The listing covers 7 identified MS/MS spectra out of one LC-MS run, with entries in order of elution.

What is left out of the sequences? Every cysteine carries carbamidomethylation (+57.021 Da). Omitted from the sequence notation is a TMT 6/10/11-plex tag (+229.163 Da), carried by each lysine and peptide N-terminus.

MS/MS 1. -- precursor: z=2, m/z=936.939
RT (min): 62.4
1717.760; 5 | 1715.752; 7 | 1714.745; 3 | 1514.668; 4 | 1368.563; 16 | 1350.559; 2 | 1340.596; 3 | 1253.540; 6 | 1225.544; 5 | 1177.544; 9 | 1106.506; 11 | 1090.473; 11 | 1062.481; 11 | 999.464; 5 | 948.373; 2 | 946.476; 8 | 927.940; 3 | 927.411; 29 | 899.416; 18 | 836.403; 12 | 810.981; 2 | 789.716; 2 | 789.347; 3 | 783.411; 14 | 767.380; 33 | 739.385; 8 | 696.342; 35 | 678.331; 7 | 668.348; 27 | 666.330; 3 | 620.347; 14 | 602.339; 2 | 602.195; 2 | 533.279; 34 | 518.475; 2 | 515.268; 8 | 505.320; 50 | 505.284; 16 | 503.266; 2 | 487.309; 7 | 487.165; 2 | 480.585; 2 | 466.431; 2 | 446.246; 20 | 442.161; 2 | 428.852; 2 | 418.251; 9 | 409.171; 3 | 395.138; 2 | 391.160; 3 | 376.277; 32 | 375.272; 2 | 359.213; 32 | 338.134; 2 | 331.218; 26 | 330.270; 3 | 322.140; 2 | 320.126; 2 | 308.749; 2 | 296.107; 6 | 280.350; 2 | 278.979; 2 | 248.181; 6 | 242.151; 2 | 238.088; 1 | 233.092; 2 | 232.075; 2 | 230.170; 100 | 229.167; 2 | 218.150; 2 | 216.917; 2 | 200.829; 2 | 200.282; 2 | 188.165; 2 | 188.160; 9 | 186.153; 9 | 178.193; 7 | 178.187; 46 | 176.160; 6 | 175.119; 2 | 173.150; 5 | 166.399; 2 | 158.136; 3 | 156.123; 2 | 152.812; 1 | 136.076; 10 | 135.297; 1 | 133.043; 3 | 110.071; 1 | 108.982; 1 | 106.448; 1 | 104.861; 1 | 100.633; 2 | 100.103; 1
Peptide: ESSYACYYDEK
Chance of being right: 99%
Identified fragments: 376.28 y1, 505.32 y2, 620.35 y3, 783.41 y4, 946.48 y5, 1106.51 y6, 1177.54 y7, 1340.60 y8, 1514.67 y10, 359.21 b1, 446.25 b2, 533.28 b3, 696.34 b4, 767.38 b5, 927.41 b6, 1090.47 b7, 1253.54 b8, 1368.56 b9, 487.31 y2-H2O, 602.34 y3-H2O, 515.27 b3-H2O, 678.33 b4-H2O, 1350.56 b9-H2O, 331.22 a1, 418.25 a2, 505.28 a3, 668.35 a4, 739.39 a5, 899.42 a6, 1062.48 a7, 1225.54 a8, 927.94 p-H2O²⁺, 232.08 internal AC, 320.13 internal SSY-H2O, 322.14 internal SYA, 338.13 internal SSY, 395.14 internal YAC, 409.17 internal SSYA, 442.16 internal YYD, 487.17 internal CYY, 602.20 internal CYYD, 133.04 imm C(cam), 136.08 imm Y, 230.17 whole tag

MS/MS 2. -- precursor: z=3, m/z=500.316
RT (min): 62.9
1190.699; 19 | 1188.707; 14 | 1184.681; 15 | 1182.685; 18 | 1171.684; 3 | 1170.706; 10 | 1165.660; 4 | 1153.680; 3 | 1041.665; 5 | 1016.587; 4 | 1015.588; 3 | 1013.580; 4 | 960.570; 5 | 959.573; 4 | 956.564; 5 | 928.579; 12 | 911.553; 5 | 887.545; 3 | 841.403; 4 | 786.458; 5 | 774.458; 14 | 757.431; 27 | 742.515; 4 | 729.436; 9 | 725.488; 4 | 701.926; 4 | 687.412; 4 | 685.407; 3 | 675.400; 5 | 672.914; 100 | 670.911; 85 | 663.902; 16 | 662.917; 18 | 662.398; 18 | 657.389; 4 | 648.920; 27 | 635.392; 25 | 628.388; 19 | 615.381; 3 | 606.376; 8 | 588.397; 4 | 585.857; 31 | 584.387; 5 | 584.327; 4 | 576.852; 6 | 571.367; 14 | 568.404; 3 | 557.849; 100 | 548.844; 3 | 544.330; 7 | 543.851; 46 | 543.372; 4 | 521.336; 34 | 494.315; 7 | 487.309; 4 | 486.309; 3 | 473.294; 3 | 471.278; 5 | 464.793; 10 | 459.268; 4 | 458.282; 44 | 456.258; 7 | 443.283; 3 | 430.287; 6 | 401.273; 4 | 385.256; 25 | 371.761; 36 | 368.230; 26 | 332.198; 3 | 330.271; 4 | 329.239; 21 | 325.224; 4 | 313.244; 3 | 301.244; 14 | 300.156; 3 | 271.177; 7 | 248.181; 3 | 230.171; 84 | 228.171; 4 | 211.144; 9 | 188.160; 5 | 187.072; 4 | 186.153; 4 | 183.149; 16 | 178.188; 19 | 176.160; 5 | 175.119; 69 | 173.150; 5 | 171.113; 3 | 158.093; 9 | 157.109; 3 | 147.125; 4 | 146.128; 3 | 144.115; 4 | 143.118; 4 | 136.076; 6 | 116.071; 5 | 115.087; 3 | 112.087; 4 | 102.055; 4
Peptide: VELGEKPLR
Chance of being right: 99%
Identified fragments: 175.12 y1, 385.26 y3, 742.52 y4, 371.76 y4²⁺, 928.58 y6, 464.79 y6²⁺, 1041.67 y7, 521.34 y7²⁺, 1170.71 y8, 585.86 y8²⁺, 329.24 b1, 458.28 b2, 571.37 b3, 628.39 b4, 757.43 b5, 557.85 b6²⁺, 606.38 b7²⁺, 662.92 b8²⁺, 157.11 y1-H2O, 158.09 y1-NH3, 271.18 y2-NH3, 368.23 y3-NH3, 725.49 y4-NH3, 911.55 y6-NH3, 1153.68 y8-NH3, 576.85 y8-H2O²⁺, 548.84 b6-H2O²⁺, 301.24 a1, 430.29 a2, 543.37 a3, 729.44 a5, 494.32 p-H2O³⁺, 143.12 internal LG-CO, 171.11 internal LG, 183.15 internal PL-CO, 187.07 internal GE, 211.14 internal PL, 300.16 internal ELG, 487.31 internal EK, 544.33 internal GEK, 568.40 internal KPL, 102.06 imm E, 112.09 imm R-NH3, 230.17 whole tag

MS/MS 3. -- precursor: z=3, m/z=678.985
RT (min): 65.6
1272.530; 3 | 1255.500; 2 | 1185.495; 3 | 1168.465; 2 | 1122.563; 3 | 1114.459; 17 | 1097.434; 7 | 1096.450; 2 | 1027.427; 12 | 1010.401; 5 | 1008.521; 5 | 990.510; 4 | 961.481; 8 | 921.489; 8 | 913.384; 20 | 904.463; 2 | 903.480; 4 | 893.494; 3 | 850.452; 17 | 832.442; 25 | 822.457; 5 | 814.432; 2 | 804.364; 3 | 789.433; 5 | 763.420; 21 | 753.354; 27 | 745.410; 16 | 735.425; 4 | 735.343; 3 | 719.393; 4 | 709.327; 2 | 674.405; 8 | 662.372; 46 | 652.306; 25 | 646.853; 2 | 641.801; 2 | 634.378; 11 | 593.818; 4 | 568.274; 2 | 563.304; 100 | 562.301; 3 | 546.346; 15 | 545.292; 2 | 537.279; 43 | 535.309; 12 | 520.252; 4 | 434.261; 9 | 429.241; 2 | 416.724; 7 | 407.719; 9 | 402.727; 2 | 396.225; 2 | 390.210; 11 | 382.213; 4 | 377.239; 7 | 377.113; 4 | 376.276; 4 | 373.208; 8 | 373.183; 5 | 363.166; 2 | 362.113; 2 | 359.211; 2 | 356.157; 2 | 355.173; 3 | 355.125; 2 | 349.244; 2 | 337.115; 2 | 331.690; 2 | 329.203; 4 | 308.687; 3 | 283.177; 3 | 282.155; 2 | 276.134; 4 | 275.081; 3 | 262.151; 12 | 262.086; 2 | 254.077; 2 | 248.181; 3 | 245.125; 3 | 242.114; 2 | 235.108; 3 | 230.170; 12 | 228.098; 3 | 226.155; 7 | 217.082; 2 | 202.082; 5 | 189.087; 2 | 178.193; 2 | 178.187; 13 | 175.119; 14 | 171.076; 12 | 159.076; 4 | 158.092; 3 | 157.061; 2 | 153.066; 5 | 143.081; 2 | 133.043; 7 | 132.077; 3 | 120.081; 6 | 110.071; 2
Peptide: FGEVTSASNCTDFQSR
Chance of being right: 99%
Identified fragments: 175.12 y1, 262.15 y2, 390.21 y3, 537.28 y4, 652.31 y5, 753.35 y6, 913.38 y7, 1027.43 y8, 1114.46 y9, 1185.50 y10, 1272.53 y11, 377.24 b1, 434.26 b2, 563.30 b3, 662.37 b4, 763.42 b5, 850.45 b6, 921.49 b7, 1008.52 b8, 1122.56 b9, 158.09 y1-NH3, 245.13 y2-NH3, 373.18 y3-NH3, 520.25 y4-NH3, 735.34 y6-H2O, 1010.40 y8-NH3, 1096.45 y9-H2O, 1097.43 y9-NH3, 1168.47 y10-NH3, 1255.50 y11-NH3, 545.29 b3-H2O, 745.41 b5-H2O, 832.44 b6-H2O, 903.48 b7-H2O, 990.51 b8-H2O, 349.24 a1, 535.31 a3, 634.38 a4, 735.43 a5, 822.46 a6, 893.49 a7, 159.08 internal SA, 171.08 internal TS-H2O, 189.09 internal TS, 202.08 internal SN, 217.08 internal TD, 262.09 internal CT, 275.08 internal NC, 276.13 internal FQ, 362.11 internal SNC, 363.17 internal FQS, 377.11 internal CTD, 120.08 imm F, 133.04 imm C(cam), 230.17 whole tag

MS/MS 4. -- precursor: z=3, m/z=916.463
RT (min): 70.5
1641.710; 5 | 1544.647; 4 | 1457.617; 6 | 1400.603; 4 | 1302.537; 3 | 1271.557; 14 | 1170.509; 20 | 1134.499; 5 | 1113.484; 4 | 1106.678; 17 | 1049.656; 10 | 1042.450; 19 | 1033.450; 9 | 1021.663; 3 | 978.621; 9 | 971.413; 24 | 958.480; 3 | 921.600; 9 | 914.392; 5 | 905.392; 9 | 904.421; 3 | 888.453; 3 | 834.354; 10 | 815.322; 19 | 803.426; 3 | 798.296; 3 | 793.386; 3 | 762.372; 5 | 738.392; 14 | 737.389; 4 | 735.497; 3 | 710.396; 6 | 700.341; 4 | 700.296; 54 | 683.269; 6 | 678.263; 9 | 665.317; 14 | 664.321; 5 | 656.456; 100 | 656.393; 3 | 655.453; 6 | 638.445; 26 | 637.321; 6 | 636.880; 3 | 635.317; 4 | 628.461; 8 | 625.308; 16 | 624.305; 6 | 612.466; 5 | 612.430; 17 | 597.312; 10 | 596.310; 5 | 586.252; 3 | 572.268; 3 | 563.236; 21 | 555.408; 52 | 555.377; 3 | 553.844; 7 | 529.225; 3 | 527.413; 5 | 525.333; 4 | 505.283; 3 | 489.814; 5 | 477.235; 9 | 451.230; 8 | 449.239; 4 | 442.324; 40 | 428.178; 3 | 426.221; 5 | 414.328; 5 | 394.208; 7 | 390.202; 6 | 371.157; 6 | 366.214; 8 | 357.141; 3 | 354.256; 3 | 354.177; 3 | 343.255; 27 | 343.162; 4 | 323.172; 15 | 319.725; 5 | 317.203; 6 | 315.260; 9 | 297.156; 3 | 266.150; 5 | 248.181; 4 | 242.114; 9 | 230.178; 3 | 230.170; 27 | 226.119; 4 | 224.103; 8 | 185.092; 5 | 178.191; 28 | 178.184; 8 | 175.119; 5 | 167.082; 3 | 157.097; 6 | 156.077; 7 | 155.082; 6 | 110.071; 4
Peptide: LVLTPPAGAGPSGETGAAGVDGGCGGRH
Chance of being right: 99%
Identified fragments: 156.08 y1, 426.22 y4, 586.25 y5, 700.30 y7, 815.32 y8, 914.39 y9, 971.41 y10, 1042.45 y11, 1113.48 y12, 1170.51 y13, 1271.56 y14, 1400.60 y15, 1457.62 y16, 1544.65 y17, 1641.71 y18, 343.26 b1, 442.32 b2, 555.41 b3, 656.46 b4, 921.60 b7, 978.62 b8, 1049.66 b9, 1106.68 b10, 683.27 y7-NH3, 798.30 y8-NH3, 905.39 y21-NH3²⁺, 638.45 b4-H2O, 735.50 b5-H2O, 315.26 a1, 414.33 a2, 527.41 a3, 628.46 a4, 1021.66 a9, 155.08 internal GP, 157.10 internal GV, 167.08 internal PS-H2O, 185.09 internal PS, 224.10 internal GPS-H2O, 226.12 internal PAG, 242.11 internal GPS, 266.15 internal PPA, 297.16 internal PAGA, 323.17 internal PPAG, 343.16 internal AGVD, 354.18 internal PAGAG, 371.16 internal PSGE, 394.21 internal PPAGA, 451.23 internal PPAGAG, 529.23 internal PSGETG, 110.07 imm H, 230.17 whole tag

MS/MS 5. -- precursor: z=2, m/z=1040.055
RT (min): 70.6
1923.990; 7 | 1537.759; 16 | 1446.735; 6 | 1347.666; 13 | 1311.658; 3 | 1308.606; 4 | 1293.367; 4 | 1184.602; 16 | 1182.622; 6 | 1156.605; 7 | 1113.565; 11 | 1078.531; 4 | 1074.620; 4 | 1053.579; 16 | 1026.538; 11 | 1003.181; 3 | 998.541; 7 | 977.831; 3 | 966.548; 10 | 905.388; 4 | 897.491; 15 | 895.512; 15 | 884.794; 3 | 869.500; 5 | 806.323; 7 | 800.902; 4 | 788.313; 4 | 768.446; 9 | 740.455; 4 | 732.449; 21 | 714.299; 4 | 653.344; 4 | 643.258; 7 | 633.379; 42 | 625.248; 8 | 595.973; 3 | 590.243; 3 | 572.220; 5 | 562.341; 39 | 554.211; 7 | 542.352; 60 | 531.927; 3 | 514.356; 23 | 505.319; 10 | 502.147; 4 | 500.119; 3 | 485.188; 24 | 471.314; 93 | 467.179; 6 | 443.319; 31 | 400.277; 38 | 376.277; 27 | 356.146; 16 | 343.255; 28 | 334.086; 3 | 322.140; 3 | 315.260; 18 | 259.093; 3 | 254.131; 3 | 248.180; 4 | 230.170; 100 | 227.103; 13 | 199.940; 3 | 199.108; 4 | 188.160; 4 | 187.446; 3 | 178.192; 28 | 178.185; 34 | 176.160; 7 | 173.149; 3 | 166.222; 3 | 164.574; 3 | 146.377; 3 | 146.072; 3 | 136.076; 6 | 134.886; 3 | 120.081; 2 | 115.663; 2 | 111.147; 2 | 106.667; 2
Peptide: LGAAPEEESAYVAGEK
Chance of being right: 99%
Identified fragments: 376.28 y1, 505.32 y2, 562.34 y3, 633.38 y4, 732.45 y5, 895.51 y6, 966.55 y7, 1053.58 y8, 1182.62 y9, 1311.66 y10, 1537.76 y12, 343.26 b1, 400.28 b2, 471.31 b3, 542.35 b4, 768.45 b6, 897.49 b7, 1026.54 b8, 1113.57 b9, 1184.60 b10, 1347.67 b11, 1446.74 b12, 315.26 a1, 443.32 a3, 514.36 a4, 740.46 a6, 869.50 a7, 998.54 a8, 1156.61 a10, 199.11 internal PE-CO, 227.10 internal PE, 259.09 internal EE, 322.14 internal SAY, 356.15 internal PEE, 485.19 internal PEEE, 572.22 internal PEEES, 643.26 internal PEEESA, 136.08 imm Y, 230.17 whole tag

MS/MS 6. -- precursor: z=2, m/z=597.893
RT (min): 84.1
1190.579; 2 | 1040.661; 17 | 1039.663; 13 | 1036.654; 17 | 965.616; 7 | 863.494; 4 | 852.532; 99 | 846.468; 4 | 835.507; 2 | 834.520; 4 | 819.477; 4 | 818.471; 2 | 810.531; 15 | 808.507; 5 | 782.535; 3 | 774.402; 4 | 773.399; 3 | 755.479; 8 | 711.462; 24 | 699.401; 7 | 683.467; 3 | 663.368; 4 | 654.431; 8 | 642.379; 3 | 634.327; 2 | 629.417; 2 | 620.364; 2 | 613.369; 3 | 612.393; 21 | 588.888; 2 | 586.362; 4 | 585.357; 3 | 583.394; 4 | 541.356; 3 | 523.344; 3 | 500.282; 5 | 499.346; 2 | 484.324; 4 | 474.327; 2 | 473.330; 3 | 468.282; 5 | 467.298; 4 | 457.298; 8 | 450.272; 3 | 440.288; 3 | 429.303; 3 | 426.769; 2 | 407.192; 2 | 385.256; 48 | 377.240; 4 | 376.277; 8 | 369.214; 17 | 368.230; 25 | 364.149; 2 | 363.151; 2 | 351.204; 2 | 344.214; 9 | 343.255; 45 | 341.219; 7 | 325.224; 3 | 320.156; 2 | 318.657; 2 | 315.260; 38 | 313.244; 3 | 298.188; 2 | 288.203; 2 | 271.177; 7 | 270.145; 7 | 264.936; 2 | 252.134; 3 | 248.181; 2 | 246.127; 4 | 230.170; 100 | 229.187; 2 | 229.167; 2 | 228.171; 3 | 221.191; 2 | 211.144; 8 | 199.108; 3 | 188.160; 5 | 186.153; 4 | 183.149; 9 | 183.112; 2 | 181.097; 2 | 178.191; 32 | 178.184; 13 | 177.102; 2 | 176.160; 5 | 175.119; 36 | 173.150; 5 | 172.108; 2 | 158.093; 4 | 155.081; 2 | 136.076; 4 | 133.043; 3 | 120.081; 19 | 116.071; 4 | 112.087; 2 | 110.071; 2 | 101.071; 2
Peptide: LPTAVVPLR
Chance of being right: 99%
Identified fragments: 175.12 y1, 288.20 y2, 385.26 y3, 484.32 y4, 583.39 y5, 654.43 y6, 755.48 y7, 852.53 y8, 426.77 y8²⁺, 343.26 b1, 541.36 b3, 612.39 b4, 711.46 b5, 810.53 b6, 158.09 y1-NH3, 271.18 y2-NH3, 368.23 y3-NH3, 467.30 y4-NH3, 834.52 y8-H2O, 835.51 y8-NH3, 523.34 b3-H2O, 315.26 a1, 683.47 a5, 782.54 a6, 588.89 p-H2O²⁺, 181.10 internal PT-H2O, 183.15 internal PL-CO, 199.11 internal PT, 211.14 internal PL, 252.13 internal PTA-H2O, 270.15 internal PTA, 369.21 internal PTAV, 468.28 internal PTAVV, 112.09 imm R-NH3, 230.17 whole tag

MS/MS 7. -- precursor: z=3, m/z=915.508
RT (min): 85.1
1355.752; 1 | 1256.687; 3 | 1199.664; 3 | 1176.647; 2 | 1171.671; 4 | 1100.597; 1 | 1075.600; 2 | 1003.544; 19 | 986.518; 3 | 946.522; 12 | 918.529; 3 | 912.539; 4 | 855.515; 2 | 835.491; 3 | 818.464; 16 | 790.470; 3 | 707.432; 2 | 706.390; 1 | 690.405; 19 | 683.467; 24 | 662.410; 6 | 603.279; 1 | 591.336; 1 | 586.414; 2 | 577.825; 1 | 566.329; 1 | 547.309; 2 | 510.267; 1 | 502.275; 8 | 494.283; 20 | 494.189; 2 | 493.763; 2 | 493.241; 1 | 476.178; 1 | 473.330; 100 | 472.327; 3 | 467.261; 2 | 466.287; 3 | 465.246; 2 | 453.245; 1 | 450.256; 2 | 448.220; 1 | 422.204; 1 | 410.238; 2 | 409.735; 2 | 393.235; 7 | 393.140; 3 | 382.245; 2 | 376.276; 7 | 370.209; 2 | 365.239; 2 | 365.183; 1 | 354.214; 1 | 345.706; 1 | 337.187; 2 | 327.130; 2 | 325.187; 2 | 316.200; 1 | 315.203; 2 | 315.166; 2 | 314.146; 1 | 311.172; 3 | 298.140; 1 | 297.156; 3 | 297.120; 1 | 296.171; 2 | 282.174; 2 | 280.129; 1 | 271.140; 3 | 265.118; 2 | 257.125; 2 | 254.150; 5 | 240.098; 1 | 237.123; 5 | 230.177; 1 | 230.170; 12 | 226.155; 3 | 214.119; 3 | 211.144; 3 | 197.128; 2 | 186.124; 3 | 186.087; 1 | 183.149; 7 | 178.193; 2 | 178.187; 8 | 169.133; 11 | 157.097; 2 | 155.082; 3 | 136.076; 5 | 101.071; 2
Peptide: YTPVQQGPVGVNVTYGGDPIPK
Chance of being right: 99%
Identified fragments: 376.28 y1, 473.33 y2, 586.41 y3, 683.47 y4, 855.52 y6, 912.54 y7, 1075.60 y8, 1176.65 y9, 393.24 b1, 494.28 b2, 591.34 b3, 690.41 b4, 818.46 b5, 946.52 b6, 1003.54 b7, 1100.60 b8, 1199.66 b9, 1256.69 b10, 1355.75 b11, 986.52 b7-NH3, 365.24 a1, 466.29 a2, 662.41 a4, 790.47 a5, 918.53 a6, 1171.67 a9, 155.08 internal GP, 157.10 internal VG, 169.13 internal PV-CO, 183.15 internal PI-CO, 186.09 internal QG, 186.12 internal VN-CO, 197.13 internal PV, 211.14 internal PI, 214.12 internal VN, 237.12 internal TY-CO, 254.15 internal GPV, 257.13 internal QQ, 265.12 internal TY, 271.14 internal GVN, 297.16 internal NVT-H2O, 311.17 internal GPVG, 314.15 internal QQG, 315.17 internal NVT, 325.19 internal PVQ, 327.13 internal GGDP, 370.21 internal VGVN, 393.14 internal YGGD, 453.25 internal PVQQ, 467.26 internal PVGVN, 510.27 internal PVQQG, 566.33 internal PVGVNV, 101.07 imm Q, 136.08 imm Y, 230.17 whole tag

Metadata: Sample organism: Homo sapiens. The study examines how exposure to conventional glucose-based peritoneal dialysis fluid changes the proteome of peritoneal vascular endothelium. Omental arterioles were micro-dissected from biopsies of children on peritoneal dialysis and of age-matched controls with normal renal function, then compared by TMT multiplexed proteomics; a parallel in vitro endothelial cell model tested dialysis fluid with and without alanyl-glutamine. Protein cleavage by trypsin. The spectra come from Q Exactive, and fragmentation was by HCD.